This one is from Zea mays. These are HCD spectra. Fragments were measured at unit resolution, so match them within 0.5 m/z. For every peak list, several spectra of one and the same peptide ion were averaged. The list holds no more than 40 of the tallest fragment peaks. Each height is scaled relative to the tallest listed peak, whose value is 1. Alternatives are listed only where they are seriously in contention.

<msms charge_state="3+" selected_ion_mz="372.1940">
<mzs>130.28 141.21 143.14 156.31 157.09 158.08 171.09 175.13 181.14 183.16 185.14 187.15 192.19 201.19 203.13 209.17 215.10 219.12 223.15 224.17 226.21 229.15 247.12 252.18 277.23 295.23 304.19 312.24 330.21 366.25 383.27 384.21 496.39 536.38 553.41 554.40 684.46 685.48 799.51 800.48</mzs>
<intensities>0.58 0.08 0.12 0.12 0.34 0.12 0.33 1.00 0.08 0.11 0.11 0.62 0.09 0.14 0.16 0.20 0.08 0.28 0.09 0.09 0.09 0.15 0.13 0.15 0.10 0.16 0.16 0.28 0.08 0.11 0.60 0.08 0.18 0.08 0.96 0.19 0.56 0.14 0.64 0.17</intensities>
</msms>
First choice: TTIDMGLAHR
Confidence in the match: 0.99
Lower-ranked matches: nothing close
Calculated monoisotopic mass: 1113.5601 Da | Share of listed intensity explained: 62%
Explained peaks: 312.24 [y2], 383.27 [y3], 192.19 [y3^2+], 496.39 [y4], 553.41 [y5], 277.23 [y5^2+], 684.46 [y6], 229.15 [y6^3+], 799.51 [y7], 203.13 [b2], 295.23 [y2-NH3], 536.38 [y5-NH3], 185.14 [b2-H2O], 157.09 [y1-H2O or y2^2+], 175.13 [y1 or a2], 384.21 [y3 iso1], 554.40 [y5 iso1], 685.48 [y6 iso1], 800.48 [y7 iso1]